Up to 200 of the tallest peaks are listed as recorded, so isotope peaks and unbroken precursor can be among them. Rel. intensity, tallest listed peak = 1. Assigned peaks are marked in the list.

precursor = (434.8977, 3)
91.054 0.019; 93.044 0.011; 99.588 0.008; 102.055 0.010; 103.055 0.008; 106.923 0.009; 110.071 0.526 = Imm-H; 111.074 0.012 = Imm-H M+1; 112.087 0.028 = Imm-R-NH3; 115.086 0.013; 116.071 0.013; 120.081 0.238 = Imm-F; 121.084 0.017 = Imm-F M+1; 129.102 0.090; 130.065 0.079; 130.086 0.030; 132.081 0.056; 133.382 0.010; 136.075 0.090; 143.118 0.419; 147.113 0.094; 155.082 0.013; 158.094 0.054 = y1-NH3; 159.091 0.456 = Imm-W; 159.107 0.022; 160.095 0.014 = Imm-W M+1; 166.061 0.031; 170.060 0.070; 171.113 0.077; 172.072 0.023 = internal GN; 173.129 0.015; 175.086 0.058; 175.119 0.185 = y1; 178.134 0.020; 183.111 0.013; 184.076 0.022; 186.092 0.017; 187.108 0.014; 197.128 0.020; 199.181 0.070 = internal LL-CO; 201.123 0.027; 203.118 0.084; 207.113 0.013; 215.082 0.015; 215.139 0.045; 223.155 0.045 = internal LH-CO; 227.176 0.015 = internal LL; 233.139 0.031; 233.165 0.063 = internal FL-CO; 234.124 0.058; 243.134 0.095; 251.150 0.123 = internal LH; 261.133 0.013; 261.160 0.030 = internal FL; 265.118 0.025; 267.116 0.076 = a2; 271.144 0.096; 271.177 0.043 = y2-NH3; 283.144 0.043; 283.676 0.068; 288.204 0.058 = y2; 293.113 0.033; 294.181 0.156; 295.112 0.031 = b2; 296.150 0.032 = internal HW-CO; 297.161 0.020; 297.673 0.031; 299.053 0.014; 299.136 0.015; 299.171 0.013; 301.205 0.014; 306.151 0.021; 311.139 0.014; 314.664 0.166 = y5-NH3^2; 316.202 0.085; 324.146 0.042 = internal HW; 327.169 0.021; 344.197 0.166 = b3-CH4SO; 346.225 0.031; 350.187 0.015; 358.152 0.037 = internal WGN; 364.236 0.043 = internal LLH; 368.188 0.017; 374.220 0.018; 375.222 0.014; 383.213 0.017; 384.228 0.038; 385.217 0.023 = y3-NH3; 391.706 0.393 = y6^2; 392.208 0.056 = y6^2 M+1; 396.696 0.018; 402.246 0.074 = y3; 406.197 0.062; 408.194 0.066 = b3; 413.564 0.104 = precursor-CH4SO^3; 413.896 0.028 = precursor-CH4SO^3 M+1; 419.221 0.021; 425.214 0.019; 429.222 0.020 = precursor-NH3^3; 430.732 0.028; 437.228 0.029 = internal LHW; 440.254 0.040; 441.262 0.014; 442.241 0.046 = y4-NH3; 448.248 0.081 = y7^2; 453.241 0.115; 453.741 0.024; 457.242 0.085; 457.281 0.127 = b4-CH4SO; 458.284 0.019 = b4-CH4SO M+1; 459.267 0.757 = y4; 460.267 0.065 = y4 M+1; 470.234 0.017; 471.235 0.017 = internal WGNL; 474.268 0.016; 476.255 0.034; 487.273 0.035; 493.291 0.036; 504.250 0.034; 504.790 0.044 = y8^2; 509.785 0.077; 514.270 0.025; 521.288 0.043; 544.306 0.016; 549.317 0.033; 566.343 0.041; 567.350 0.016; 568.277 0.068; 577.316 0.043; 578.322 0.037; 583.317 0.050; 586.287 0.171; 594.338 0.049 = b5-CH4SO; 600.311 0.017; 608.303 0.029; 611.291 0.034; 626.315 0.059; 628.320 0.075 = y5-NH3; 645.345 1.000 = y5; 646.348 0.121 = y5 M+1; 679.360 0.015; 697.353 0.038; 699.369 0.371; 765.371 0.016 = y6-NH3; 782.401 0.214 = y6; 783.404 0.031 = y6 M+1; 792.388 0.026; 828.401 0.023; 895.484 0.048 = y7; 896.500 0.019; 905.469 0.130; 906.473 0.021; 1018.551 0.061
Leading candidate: M[Oxidation]FLLHWGNLR
Confidence: high
Mods: oxidation on M1 | Chemical formula: C61H91N17O13S | Intensity explained: 57% | Organism: Toxoplasma gondii | Order taken from the database: M1-F2

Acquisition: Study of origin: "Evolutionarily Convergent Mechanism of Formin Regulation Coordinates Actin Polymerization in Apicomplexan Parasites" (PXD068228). Organism: Toxoplasma gondii ME49. Sample conditions: strain: ME49; extract: in-gel tryptic digest. The proteins underwent trypsin digestion. Mass spectrometer used: Orbitrap Eclipse.